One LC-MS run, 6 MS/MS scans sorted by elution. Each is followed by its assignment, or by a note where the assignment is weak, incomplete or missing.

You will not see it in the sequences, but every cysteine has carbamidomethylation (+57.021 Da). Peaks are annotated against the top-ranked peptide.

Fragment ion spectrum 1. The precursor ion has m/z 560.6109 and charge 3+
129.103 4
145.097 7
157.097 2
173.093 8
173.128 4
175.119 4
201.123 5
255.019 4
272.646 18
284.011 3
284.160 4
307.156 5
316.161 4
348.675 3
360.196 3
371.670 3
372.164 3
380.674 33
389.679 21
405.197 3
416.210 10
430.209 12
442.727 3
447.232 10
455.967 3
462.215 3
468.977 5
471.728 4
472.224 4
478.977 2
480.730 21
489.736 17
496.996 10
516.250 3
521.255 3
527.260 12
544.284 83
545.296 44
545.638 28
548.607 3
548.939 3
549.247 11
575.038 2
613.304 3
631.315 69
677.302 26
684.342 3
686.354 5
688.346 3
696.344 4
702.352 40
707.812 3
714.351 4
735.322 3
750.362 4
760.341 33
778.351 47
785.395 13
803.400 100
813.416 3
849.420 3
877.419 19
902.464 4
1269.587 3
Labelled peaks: 175.119 -> y1, 360.196 -> y3, 447.232 -> y4, 544.284 -> y5, 272.646 -> y5^2+, 631.315 -> y6, 316.161 -> y6^2+, 702.352 -> y7, 803.400 -> y8, 902.464 -> y9, 462.215 -> b4, 549.247 -> b5, 677.302 -> b6, 778.351 -> b7, 389.679 -> b7^2+, 877.419 -> b8, 489.736 -> b9^2+, 430.209 -> y4-NH3, 527.260 -> y5-NH3, 613.304 -> y6-H2O, 307.156 -> y6-H2O^2+, 684.342 -> y7-H2O, 785.395 -> y8-H2O, 442.727 -> y9-H2O^2+, 714.351 -> b7-CH4SO, 760.341 -> b7-H2O, 380.674 -> b7-H2O^2+, 813.416 -> b8-CH4SO, 480.730 -> b9-H2O^2+, 516.250 -> b10-H2O^2+, 849.420 -> a8, 145.097 -> internal-TA-CO, 173.093 -> internal-TA, 173.128 -> internal-TV-CO, 201.123 -> internal-TV
Call: RTM(ox)GSQTVTASPSNAR
Estimated probability: 0.99
Elemental formula: C65H114N24O26S
Bonds covered: 11 of 15
Protein match: Trem-like transcript 2 protein (TREML2, Q5T2D2)
Measured neutral mass: 1678.811 Da

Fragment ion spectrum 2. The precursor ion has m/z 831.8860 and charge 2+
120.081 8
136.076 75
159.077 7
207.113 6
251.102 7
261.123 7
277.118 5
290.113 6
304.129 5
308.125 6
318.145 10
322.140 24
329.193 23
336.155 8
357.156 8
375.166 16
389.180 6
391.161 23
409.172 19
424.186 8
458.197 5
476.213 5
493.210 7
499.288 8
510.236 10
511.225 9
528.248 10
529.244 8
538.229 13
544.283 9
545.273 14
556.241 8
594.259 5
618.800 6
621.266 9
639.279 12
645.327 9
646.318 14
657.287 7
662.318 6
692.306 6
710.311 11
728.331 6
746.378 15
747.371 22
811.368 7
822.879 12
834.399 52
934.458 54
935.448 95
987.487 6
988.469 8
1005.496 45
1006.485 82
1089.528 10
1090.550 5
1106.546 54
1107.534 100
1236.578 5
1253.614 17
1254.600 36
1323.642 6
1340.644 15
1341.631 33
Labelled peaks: 329.193 -> y3, 545.273 -> y5, 646.318 -> y6, 747.371 -> y7, 834.399 -> y8, 935.448 -> y9, 1006.485 -> y10, 1107.534 -> y11, 1254.600 -> y12, 1341.631 -> y13, 159.077 -> b2, 322.140 -> b3, 409.172 -> b4, 556.241 -> b5, 657.287 -> b6, 728.331 -> b7, 528.248 -> y5-NH3, 988.469 -> y10-H2O, 1089.528 -> y11-H2O, 1236.578 -> y12-H2O, 618.800 -> y12-H2O^2+, 1323.642 -> y13-H2O, 662.318 -> y13-H2O^2+, 304.129 -> b3-H2O, 391.161 -> b4-H2O, 538.229 -> b5-H2O, 639.279 -> b6-H2O, 710.311 -> b7-H2O, 811.368 -> b8-H2O, 822.879 -> prec-H2O^2+, 251.102 -> internal-YS, 290.113 -> internal-GYS-H2O, 308.125 -> internal-GYS, 318.145 -> internal-SFT-H2O, 336.155 -> internal-SFT, 120.081 -> imm. F, 136.076 -> imm. Y
Call: TGYSFTATSTTSQ(deam)GPR
Estimated probability: 0.99
Elemental formula: C70H107N19O28
Bonds covered: 11 of 15
Protein match: Trem-like transcript 2 protein (TREML2, Q5T2D2)
Measured neutral mass: 1661.757 Da

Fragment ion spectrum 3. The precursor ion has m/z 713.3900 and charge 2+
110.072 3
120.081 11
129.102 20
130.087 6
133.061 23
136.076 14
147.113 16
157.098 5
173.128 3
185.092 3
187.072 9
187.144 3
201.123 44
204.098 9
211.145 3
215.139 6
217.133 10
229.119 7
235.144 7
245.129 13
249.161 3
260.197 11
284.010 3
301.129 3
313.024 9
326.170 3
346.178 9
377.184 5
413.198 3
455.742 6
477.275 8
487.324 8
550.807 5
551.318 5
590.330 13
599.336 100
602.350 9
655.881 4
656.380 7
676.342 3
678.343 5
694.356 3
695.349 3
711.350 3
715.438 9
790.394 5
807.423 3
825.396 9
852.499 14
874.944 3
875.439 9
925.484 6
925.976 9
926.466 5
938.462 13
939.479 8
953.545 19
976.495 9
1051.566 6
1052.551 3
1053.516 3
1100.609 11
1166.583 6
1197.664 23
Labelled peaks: 147.113 -> y1, 260.197 -> y2, 487.324 -> y4, 602.350 -> y5, 715.438 -> y6, 852.499 -> y7, 953.545 -> y8, 477.275 -> y8^2+, 1100.609 -> y9, 550.807 -> y9^2+, 1197.664 -> y10, 599.336 -> y10^2+, 655.881 -> y11^2+, 229.119 -> b2, 326.170 -> b3, 711.350 -> b6, 1053.516 -> b9, 1166.583 -> b10, 129.102 -> y1-H2O, 130.087 -> y1-NH3, 590.330 -> y10-H2O^2+, 201.123 -> a2, 211.145 -> internal-IP, 217.133 -> internal-PF-CO, 245.129 -> internal-PF, 346.178 -> internal-PFT, 110.072 -> imm. H, 120.081 -> imm. F
Call: N(deam)IPFTHLDNILK
Estimated probability: 0.99
Elemental formula: C66H104N16O19
Bonds covered: 11 of 11
Protein match: Trem-like transcript 2 protein (TREML2, Q5T2D2)
Measured neutral mass: 1424.765 Da

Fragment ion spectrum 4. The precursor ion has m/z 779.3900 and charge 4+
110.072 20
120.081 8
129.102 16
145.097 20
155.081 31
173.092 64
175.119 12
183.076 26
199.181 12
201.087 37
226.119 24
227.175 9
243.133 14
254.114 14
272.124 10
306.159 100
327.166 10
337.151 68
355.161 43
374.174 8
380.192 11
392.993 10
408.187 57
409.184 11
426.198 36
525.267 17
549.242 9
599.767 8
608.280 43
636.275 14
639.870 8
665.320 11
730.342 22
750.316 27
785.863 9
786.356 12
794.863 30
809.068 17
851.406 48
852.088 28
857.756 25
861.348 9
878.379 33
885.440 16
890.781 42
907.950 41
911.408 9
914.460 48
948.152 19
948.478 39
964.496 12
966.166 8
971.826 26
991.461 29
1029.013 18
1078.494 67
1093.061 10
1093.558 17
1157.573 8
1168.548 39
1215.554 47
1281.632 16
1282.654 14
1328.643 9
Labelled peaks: 175.119 -> y1, 306.159 -> y2, 549.242 -> y4, 636.275 -> y5, 750.316 -> y6, 878.379 -> y7, 991.461 -> y8, 1078.494 -> y9, 1215.554 -> y10, 608.280 -> y10^2+, 1328.643 -> y11, 730.342 -> y12^2+, 794.863 -> y13^2+, 851.406 -> y14^2+, 907.950 -> y15^2+, 964.496 -> y16^2+, 1029.013 -> y17^2+, 1093.061 -> y18^2+, 1157.573 -> y19^2+, 857.756 -> y21^3+, 890.781 -> y22^3+, 914.460 -> y23^3+, 971.826 -> y25^3+, 201.087 -> b2, 272.124 -> b3, 861.348 -> y7-NH3, 599.767 -> y10-NH3^2+, 785.863 -> y13-H2O^2+, 786.356 -> y13-NH3^2+, 183.076 -> b2-H2O, 254.114 -> b3-H2O, 355.161 -> b4-H2O, 426.198 -> b5-H2O, 525.267 -> b6-H2O, 911.408 -> b9-H2O, 1168.548 -> b11-H2O, 1281.632 -> b12-H2O, 173.092 -> a2, 199.181 -> internal-IL-CO, 227.175 -> internal-IL, 243.133 -> internal-EI, 374.174 -> internal-LEM, 110.072 -> imm. H, 1093.558 -> y18^2+ 13C
Call: EAATAVEQEKEILLEMIHSIQNSQDMR at M+1
Estimated probability: 0.90
Elemental formula: C130H217N37O47S2
Bonds covered: 23 of 26
Protein match: BAG family molecular chaperone regulator 2 (BAG2, O95816)
Measured neutral mass: 3113.531 Da (M+1 peak)

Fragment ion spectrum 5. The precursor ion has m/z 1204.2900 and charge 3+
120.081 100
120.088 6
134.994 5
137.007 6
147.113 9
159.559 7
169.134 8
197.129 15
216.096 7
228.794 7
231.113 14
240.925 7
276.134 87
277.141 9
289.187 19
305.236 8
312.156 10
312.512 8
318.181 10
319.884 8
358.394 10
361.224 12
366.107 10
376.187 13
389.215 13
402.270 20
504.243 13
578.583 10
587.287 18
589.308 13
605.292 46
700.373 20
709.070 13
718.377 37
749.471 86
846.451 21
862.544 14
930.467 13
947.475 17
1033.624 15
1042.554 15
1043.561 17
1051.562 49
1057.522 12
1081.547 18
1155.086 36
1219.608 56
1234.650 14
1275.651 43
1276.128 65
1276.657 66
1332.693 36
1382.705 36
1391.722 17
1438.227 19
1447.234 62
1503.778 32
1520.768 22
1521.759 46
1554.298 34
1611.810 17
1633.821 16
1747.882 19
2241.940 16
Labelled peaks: 147.113 -> y1, 289.187 -> y3, 402.270 -> y4, 749.471 -> y7, 862.544 -> y8, 1033.624 -> y10, 1391.722 -> y13, 1520.768 -> y14, 1747.882 -> y16, 1081.547 -> y20^2+, 1155.086 -> y21^2+, 1219.608 -> y22^2+, 1276.128 -> y23^2+, 1332.693 -> y24^2+, 1447.234 -> y26^2+, 1503.778 -> y27^2+, 1554.298 -> y28^2+, 1611.810 -> y29^2+, 276.134 -> b3, 389.215 -> b4, 504.243 -> b5, 605.292 -> b6, 718.377 -> b7, 846.451 -> b8, 947.475 -> b9, 1438.227 -> y26-H2O^2+, 587.287 -> b6-H2O, 700.373 -> b7-H2O, 930.467 -> b9-NH3, 1042.554 -> b10-H2O, 1043.561 -> b10-NH3, 361.224 -> a4, 318.181 -> internal-GFL, 376.187 -> internal-FLD, 120.081 -> imm. F
Call: AGFLDTLQTLLEFQ(deam)ADVNIEDNEGNLPLHLAAK
Estimated probability: 0.70
Close rivals: AGFLDTLQTLLEFQADVN(deam)IEDNEGNLPLHLAAK - 0.25
Protein match: Cyclin-dependent kinase 4 inhibitor C (CDKN2C, P42773)
Measured neutral mass: 3609.848 Da

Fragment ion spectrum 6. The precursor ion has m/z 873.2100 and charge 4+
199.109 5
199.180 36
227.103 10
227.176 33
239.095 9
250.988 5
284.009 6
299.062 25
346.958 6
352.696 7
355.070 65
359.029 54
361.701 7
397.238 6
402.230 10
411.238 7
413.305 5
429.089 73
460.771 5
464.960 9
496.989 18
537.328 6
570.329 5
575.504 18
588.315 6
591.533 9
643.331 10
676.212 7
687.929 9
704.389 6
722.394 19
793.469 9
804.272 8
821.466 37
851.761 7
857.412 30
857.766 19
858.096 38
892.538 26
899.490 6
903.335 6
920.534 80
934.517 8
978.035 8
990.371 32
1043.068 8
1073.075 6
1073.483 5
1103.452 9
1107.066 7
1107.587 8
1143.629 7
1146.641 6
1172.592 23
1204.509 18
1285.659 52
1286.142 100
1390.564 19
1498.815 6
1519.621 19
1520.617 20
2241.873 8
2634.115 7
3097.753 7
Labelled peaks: 537.328 -> y4, 899.490 -> y7, 1143.629 -> y9, 1498.815 -> y12, 934.517 -> y16^2+, 978.035 -> y17^2+, 1107.066 -> y19^2+, 1172.592 -> y20^2+, 1285.659 -> y22^2+, 722.394 -> b7, 361.701 -> b7^2+, 821.466 -> b8, 411.238 -> b8^2+, 920.534 -> b9, 460.771 -> b9^2+, 1146.641 -> b11, 704.389 -> b7-H2O, 352.696 -> b7-H2O^2+, 402.230 -> b8-H2O^2+, 793.469 -> a8, 892.538 -> a9
Call: GPRPVQSVVPEMEESGAQLLLEMLTFNPHKR
Estimated probability: 0.90
Elemental formula: C153H249N43O46S2
Bonds covered: 11 of 30
Protein match: Cyclin-dependent kinase 4 (CDK4, P11802)
Measured neutral mass: 3488.811 Da

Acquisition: The sample analysed here came from Homo sapiens. For digestion, trypsin was used. Peptide fragmentation: HCD.